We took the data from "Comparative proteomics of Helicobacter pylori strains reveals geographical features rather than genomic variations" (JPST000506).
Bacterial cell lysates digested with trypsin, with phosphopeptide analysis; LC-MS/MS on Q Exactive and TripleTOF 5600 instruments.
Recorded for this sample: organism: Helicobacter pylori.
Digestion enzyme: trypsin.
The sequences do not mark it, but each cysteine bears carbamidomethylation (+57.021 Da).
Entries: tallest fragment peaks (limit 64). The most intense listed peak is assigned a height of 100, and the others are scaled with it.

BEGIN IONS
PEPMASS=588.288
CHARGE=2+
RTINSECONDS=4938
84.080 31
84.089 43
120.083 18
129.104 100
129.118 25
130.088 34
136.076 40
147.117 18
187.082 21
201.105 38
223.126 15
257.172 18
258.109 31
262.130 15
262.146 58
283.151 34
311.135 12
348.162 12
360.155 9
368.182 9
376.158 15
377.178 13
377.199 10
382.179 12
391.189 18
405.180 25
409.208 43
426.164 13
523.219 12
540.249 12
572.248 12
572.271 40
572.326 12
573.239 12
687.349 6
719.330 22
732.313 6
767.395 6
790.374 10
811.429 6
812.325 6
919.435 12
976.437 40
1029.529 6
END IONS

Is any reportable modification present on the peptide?
None to report.

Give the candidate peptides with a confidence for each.
AKGEAFYFDK - almost certain

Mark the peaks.
imm(K-NH3)	84.08
imm(F)	120.08
y1-NH3	130.09
imm(Y)	136.08
internal GEA	258.11
y3	409.21
internal YFD	426.16
y4	572.27
y5	719.33
y6	790.37
y8	976.44

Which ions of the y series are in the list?
y3, y4, y5, y6 and y8.

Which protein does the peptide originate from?
Fructose-1,6-bisphosphatase class 1 (fbp, O25936, Helicobacter pylori), residues 243 to 252.

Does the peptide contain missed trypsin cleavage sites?
After K2; 1 in total.